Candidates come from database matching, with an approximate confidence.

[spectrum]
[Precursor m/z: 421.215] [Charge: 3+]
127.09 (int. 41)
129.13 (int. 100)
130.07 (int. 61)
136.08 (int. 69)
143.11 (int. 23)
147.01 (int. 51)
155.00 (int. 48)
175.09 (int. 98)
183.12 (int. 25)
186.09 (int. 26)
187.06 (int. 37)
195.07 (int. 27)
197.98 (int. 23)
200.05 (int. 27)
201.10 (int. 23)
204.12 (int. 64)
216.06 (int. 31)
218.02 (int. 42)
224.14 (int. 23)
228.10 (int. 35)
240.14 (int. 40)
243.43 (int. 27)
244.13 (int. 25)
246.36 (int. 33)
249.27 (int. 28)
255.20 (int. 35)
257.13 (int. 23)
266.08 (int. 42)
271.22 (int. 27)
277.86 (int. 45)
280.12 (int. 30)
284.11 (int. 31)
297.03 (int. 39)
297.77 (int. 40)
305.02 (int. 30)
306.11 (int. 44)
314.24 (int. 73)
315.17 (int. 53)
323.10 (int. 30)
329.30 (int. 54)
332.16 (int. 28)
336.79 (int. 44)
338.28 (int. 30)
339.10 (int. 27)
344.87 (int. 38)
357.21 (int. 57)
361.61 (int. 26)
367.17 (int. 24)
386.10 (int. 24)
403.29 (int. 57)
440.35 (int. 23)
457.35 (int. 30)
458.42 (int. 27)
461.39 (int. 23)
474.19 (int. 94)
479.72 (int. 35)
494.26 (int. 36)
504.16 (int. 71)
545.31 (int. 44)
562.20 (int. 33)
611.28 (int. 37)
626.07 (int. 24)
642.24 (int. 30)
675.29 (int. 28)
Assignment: RAEM(+15.99)NGLAAQGK
Posterior probability: 99%
Also possible: none
Mods: oxidation on M4 | Molecular formula: C50H88N18O18S | Calculated monoisotopic mass: 1260.6245 Da | Backbone bonds with an ion: 9 of 11 | Protein's organism: Rattus norvegicus | Measured neutral mass: 1260.623 Da | Residues the ladder does not order: R1-A2, N5-G6
Ion assignments: a1 or y1-H2O at 129.13, y1 at 147.01, y2-H2O at 186.09, a2 at 200.05, y2 at 204.12, b2 at 228.10, y3 at 332.16, b6++ at 338.28, b3 at 357.21, y4 at 403.29, y5 at 474.19, b4 at 504.16, b6 at 675.29

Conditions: The sample was sourced from Rattus norvegicus. Conditions of this sample: strain: Sprague Dawley; material: ventral tegmental area tissue; extract: RIPA lysate, SDS-PAGE in-gel trypsin digest. Data were collected on Orbitrap Fusion Lumos. The fragment scans are low resolution (about ±0.5 m/z).